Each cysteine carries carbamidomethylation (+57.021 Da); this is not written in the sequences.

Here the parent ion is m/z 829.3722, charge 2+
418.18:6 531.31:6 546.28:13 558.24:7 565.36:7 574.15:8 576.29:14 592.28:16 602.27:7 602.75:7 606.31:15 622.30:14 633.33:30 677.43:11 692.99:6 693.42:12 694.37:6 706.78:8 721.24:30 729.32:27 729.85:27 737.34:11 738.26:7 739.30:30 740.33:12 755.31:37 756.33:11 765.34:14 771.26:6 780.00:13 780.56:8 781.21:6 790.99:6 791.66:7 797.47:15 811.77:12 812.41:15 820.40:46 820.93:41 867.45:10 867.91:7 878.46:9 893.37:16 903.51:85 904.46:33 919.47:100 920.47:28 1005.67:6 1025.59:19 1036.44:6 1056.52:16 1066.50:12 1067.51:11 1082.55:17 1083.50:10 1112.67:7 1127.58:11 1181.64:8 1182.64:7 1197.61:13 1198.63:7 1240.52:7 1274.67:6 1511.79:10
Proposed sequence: VTMEDYPEAGM(+15.99)SALK
Match confidence: fairly high
Not ruled out: VTM(+15.99)EDYPEAGMSALK - very low
Formula: C70H112N16O26S2
Calculated mass: 1656.7375 Da
Mass error: -4.6 ppm
Bond coverage: 10 of 14
Organism: Prymnesium parvum
Neutral mass: 1656.730 Da
Identified fragments for the first candidate:
| m/z | ion |
|---|---|
| 418.18 | y(4) |
| 558.24 | b(5)-18 |
| 565.36 | y(5) |
| 576.29 | b(5) |
| 622.30 | y(6) |
| 693.42 | y(7) |
| 694.37 | y(7) 13C |
| 721.24 | b(6)-18 |
| 729.32 | y(13)(2+) |
| 739.30 | b(6) |
| 740.33 | b(6) 13C |
| 780.00 | y(14)(2+) |
| 820.40 | parent-18(2+) |
| 919.47 | y(9) |
| 920.47 | y(9) 13C |
| 1036.44 | b(9) |
| 1082.55 | y(10) |
| 1083.50 | y(10) 13C |
| 1197.61 | y(11) |
| 1198.63 | y(11) 13C |
| 1240.52 | b(11) |
| 1511.79 | b(14) |

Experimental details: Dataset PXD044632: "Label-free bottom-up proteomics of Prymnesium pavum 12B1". The sample is from Prymnesium parvum. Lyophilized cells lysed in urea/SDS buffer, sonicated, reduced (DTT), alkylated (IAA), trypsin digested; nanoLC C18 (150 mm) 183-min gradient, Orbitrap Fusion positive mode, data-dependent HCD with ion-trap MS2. Sample conditions: strain: 12B1; material: lyophilized cell pellet; extract: tryptic peptides (urea/SDS lysate). Proteins were cut into peptides with trypsin. Instrument: Orbitrap Fusion (fragmentation by CID). MS2 resolution: low (0.5 m/z tolerance).